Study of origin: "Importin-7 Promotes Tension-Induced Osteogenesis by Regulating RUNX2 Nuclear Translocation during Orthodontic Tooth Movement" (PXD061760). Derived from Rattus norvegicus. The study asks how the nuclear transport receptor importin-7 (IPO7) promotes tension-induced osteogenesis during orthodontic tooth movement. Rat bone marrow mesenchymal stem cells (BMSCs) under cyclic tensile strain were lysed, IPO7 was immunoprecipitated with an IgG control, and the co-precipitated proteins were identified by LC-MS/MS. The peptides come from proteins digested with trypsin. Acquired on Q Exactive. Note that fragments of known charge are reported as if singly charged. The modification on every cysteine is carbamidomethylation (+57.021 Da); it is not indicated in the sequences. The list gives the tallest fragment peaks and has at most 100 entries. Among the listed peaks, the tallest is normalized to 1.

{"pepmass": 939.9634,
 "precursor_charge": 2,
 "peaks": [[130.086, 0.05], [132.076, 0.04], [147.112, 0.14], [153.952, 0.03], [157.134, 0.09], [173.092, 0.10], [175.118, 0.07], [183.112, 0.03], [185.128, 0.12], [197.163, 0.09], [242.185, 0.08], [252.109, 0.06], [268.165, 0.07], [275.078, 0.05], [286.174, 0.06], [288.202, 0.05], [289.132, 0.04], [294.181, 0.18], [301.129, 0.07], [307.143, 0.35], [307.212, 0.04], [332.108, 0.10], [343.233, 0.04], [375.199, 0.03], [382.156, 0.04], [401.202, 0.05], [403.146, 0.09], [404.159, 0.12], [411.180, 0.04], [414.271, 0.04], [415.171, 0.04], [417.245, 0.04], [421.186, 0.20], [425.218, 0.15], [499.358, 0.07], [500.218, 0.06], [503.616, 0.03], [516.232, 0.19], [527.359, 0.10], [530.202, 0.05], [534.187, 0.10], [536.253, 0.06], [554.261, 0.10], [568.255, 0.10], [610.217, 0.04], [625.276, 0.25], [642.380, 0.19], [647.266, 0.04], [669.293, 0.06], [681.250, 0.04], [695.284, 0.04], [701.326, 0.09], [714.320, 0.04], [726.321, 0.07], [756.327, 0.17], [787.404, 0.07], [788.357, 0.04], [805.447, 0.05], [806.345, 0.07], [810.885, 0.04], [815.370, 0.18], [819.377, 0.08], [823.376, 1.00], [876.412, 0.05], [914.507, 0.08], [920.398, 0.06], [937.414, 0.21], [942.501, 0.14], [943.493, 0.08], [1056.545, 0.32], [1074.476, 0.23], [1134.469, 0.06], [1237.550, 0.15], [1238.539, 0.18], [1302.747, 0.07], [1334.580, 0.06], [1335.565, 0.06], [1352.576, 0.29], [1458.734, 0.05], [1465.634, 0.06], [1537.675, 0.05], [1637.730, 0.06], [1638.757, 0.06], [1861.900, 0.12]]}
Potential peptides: {"KLTALDYHNPTGFNCK": "99%"}
Molecular formula: C83H127N23O25S
Bond coverage: 14 of 15
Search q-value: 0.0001
Order not shown by the fragments: K1-L2
Matched peaks:
y1-NH3: 130.086
y1: 147.112
internal AL-CO: 157.134
internal TA: 173.092
internal AL: 185.128
b2: 242.185
internal HN: 252.109
internal LTA-H2O: 268.165
internal NC: 275.078
internal LTA: 286.174
y2-H2O: 289.132
internal YH: 301.129
y2: 307.143
b3: 343.233
internal TALD: 401.202
y3-NH3: 404.159
b4: 414.271
internal YHN: 415.171
y3: 421.186
a5: 499.358
b5: 527.359
internal DYHN: 530.202
y4: 568.255
y5: 625.276
b6: 642.380
y6: 726.321
b7: 805.447
y7-NH3: 806.345
y14²⁺: 819.377
y7: 823.376
a8: 914.507
y8-NH3: 920.398
y8: 937.414
b8: 942.501
b9: 1056.545
y9: 1074.476
y10: 1237.550
y11: 1352.576
b13: 1458.734
y12: 1465.634
y14: 1637.730